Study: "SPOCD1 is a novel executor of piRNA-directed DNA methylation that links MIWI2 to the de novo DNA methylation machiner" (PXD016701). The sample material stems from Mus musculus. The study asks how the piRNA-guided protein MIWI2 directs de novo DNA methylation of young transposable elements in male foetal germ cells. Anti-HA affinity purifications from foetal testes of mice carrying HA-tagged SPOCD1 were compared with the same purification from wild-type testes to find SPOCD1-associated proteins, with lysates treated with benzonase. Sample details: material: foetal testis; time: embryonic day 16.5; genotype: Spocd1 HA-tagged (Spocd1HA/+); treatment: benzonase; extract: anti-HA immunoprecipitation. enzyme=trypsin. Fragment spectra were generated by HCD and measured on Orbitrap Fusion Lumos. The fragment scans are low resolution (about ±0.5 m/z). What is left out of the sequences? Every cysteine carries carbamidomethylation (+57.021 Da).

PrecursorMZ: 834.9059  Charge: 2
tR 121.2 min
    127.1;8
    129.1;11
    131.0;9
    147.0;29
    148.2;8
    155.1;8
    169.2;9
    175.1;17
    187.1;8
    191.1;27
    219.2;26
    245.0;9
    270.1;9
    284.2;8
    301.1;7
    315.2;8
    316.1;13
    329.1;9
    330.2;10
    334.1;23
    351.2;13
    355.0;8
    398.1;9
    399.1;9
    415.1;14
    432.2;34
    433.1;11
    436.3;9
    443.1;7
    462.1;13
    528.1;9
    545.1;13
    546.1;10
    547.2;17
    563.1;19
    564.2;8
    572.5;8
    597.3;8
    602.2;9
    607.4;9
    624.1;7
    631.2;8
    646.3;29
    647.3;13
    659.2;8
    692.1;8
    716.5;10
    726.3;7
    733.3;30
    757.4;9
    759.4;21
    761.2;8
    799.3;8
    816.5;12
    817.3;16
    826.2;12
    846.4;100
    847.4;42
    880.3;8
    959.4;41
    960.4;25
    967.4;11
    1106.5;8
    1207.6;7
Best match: M(ox)ADQTFISIVDWAR, 0.99
Chemical formula: C74H113N19O23S; Theoretical neutral mass: 1667.7977 Da; Share of listed intensity explained: 55%; Source protein: Steroidogenic factor 1 (Nr5a1, P33242); Protein positions: 269-282; Organism: Mus musculus
Marked peaks: y7 (846.4); y7 13C (847.4); y8 (959.4); y3 (432.2); y5 (646.3); a2 (191.1); b2 (219.2); y8 13C (960.4); b3 (334.1); y6 (759.4); b5 (563.1); y1 (175.1); y4 (547.2); y3-NH3 (415.1); y5 13C (647.3); b4 (462.1); b3-H2O (316.1); y3 13C (433.1); y9 (1106.5); b5 13C (564.2); b6-H2O (692.1); y12++ (726.3); y10 (1207.6)